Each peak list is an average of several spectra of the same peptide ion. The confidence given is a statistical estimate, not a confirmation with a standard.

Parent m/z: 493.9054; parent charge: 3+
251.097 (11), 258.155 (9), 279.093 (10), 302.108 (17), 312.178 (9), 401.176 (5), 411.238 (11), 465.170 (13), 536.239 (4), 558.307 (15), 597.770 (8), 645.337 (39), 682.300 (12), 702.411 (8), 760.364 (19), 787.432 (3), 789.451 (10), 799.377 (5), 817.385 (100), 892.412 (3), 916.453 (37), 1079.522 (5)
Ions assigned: 817.39 -> y7; 645.34 -> y5; 916.45 -> y8; 760.36 -> y6; 302.11 -> int. WD; 558.31 -> y4; 465.17 -> int. WDY; 682.30 -> y11-17^2+; 411.24 -> y3; 251.10 -> int. DY-28; 279.09 -> int. DY; 312.18 -> y2; 258.16 -> a2; 597.77 -> y10^2+; 1079.52 -> y9; 401.18 -> b3; 799.38 -> y7-18
Best hit: VWDYVGDSFVHR, probability 99%
Modified residues: none | Calculated mass: 1478.6943 Da | Intensity explained: 92% | Cleavages seen: 9 of 11 | Stretches of unproven order: V1-W2, H11-R12

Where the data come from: The sample is from Zea mays. Fragmentation by CID.